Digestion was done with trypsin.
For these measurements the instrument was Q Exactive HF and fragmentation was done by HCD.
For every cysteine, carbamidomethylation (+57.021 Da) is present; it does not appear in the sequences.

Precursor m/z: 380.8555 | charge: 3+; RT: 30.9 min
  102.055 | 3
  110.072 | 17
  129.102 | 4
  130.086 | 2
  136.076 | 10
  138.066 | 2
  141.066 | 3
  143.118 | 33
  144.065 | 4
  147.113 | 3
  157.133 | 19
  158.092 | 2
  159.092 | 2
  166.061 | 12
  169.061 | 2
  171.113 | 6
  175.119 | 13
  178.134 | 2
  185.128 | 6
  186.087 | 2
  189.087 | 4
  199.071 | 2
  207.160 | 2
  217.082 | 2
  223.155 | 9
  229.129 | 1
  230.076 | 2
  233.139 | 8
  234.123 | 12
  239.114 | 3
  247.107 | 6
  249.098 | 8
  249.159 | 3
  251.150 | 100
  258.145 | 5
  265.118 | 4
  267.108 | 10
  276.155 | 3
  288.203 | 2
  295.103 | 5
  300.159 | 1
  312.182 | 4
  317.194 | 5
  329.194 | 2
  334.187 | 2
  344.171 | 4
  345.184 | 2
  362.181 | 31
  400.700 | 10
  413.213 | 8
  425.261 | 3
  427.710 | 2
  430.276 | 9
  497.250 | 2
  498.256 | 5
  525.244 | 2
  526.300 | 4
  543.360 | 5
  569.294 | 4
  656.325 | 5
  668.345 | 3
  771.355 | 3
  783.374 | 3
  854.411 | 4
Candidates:
* ALANDSAWHR	99%
Modifications: none; Calculated mass: 1139.5472 Da; Precursor error: -2.2 ppm; Cleavages seen: 6 of 9
Fragment ions: H immonium 110.072; a2 157.133; y1-NH3 158.092; W immonium 159.092; y1 175.119; b2 185.128; y3 498.256; y4 569.294; y5 656.325; y6 771.355